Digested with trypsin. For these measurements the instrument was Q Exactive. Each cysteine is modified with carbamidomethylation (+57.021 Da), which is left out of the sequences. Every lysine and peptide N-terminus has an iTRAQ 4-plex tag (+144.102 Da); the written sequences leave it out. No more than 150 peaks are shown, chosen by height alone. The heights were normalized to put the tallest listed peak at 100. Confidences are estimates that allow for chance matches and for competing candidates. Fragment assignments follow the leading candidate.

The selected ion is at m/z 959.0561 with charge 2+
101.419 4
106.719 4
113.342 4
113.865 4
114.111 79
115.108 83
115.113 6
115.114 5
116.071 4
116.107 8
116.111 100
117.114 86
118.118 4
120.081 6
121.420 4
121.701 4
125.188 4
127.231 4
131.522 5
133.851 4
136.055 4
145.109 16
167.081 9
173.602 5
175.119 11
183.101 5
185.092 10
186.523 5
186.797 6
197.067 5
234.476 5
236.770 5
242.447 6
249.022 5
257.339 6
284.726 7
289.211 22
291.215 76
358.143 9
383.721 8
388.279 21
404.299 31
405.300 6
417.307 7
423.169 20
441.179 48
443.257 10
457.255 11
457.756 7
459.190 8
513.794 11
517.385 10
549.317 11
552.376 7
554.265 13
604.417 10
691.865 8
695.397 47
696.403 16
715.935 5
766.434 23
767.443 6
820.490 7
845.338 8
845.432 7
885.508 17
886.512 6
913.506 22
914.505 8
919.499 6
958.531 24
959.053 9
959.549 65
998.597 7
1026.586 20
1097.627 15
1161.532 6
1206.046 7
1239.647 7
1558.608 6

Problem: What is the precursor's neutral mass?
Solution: The calculation (m/z − 1.00728) × 2 returns 1916.098 Da.

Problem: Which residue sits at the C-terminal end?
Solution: It is lysine (K).

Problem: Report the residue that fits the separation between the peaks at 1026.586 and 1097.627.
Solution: Measured gap 71.041 versus residue mass 71.037: a match to alanine (A).

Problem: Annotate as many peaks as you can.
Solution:
mz,ion
116.11,reporter
117.11,reporter
115.11,reporter
114.11,reporter
291.22,y1
695.40,b3
404.30,y2
766.43,b4
913.51,b5
1026.59,b6
885.51,a5
696.40,b3 M+1
145.11,cleaved tag
1097.63,b7
549.32,b7^2
513.79,b6^2
517.39,y3
604.42,y4
959.05,precursor^2
691.87,b10-H2O^2
914.51,b5 M+1
116.11,reporter
417.31,b1
998.60,a6
552.38,a2
820.49,y6
886.51,a5 M+1
767.44,b4 M+1
405.30,y2 M+1
115.11,reporter
120.08,immonium F
115.11,reporter
118.12,reporter M+1

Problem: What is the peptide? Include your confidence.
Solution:
- KYDAFLASESLIK | 0.99

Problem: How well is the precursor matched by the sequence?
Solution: That is an error of -0.4 ppm, since the calculated m/z is 959.0565.

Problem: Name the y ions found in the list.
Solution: y1, y2, y3, y4 and y6.

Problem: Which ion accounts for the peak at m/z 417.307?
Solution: m/z 417.307 = b1; the first residue (K), charge 1+.